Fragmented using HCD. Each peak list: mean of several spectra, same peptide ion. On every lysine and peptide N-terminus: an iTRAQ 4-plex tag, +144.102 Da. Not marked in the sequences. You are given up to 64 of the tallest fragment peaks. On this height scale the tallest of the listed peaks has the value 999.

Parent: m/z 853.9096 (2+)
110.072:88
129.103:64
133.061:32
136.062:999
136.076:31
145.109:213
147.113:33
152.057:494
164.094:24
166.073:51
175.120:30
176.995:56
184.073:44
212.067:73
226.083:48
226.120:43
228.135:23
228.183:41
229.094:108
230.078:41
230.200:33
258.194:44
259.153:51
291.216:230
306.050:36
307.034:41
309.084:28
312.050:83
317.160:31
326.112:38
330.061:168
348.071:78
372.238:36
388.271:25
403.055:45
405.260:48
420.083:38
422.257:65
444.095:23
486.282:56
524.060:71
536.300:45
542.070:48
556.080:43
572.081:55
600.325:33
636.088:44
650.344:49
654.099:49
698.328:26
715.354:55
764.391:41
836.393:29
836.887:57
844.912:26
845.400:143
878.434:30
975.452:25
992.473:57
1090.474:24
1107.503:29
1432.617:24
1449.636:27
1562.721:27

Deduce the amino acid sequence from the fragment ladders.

Charge 2+ and m/z 853.9096 put the neutral mass of the precursor at 1705.805 Da.

The y ions, taken from the C-terminus, build up from water plus a proton (19.018):
y1 291.216: +272.198 = K(+144.10)
y2 422.257: +131.041 = M
y3 536.300: +114.043 = N
y4 650.344: +114.044 = N
y5 764.391: +114.047 = N
y6 878.434: +114.043 = N
y7 992.473: +114.039 = N
y8 1107.503: +115.030 = D
y? 1449.636: +342.133 = residues not identified by this step
Delta mass, final y ion to intact peptide (MH+): 257.18 = L/I with the terminal +144.10

We read the b series from the N-terminus, starting from a proton (1.007):
b1 258.194: +257.187 = L/I with the terminal +144.10
b2 372.238: +114.044 = N
b3 486.282: +114.044 = N
b4 600.325: +114.043 = N
b5 715.354: +115.029 = D

INNNDNNNNNMK, calculated mass 1705.805 Da, is the peptide that was matched. The steps do not tell L from I, so the letters chosen there are not shown by the ladders.

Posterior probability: 0.99
Fragment annotation: 145.11 intact tag, 230.20 a1, 258.19 b1, 291.22 y1, 372.24 b2, 422.26 y2, 486.28 b3, 536.30 y3, 600.33 b4, 650.34 y4, 698.33 b5-17, 715.35 b5, 764.39 y5, 844.91 precursor-18(2+), 845.40 precursor-17(2+), 878.43 y6, 975.45 y7-17, 992.47 y7, 1090.47 y8-17, 1107.50 y8, 1432.62 y11-17, 1449.64 y11